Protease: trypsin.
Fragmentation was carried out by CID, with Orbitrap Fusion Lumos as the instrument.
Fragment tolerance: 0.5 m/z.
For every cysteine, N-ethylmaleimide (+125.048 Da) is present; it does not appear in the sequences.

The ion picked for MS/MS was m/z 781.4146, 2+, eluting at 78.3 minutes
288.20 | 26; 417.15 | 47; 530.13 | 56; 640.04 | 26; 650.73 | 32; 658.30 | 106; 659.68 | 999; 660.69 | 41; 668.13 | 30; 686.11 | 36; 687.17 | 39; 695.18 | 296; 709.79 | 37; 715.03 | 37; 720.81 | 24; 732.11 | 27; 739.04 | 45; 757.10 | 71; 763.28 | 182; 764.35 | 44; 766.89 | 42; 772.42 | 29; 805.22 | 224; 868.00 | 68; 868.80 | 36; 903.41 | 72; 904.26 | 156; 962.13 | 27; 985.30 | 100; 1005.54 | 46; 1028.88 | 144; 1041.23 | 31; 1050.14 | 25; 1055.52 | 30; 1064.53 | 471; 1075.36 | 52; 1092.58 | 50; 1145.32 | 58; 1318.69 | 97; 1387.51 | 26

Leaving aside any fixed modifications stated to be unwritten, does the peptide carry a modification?
Modifications to report: none.

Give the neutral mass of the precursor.
(m/z − 1.00728) × 2 = 1560.815 Da.

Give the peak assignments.
y2 288.20
y3 417.15
y4 530.13
y5 658.30
y6 805.22
y8 1005.54
y9 1092.58
y11 1318.69
y11++ 659.68
y12++ 695.18
b8 757.10
b11 1145.32
b13 1387.51
y9-NH3 1075.36
b9 or y7 904.26
precursor-H2O++ 772.42

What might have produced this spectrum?
TAAPESTVFQIEIR, 99%

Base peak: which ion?
m/z 659.68, ion y11++, the last 11 residues (PESTVFQIEIR), charge 2+.

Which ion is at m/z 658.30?
The peak at m/z 658.30 is assigned to y5, which represents the last 5 residues (QIEIR), charge 1+.

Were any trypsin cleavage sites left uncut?
No, none.

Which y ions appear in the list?
y2, y3, y4, y5, y6, y8, y9, y11 and y12.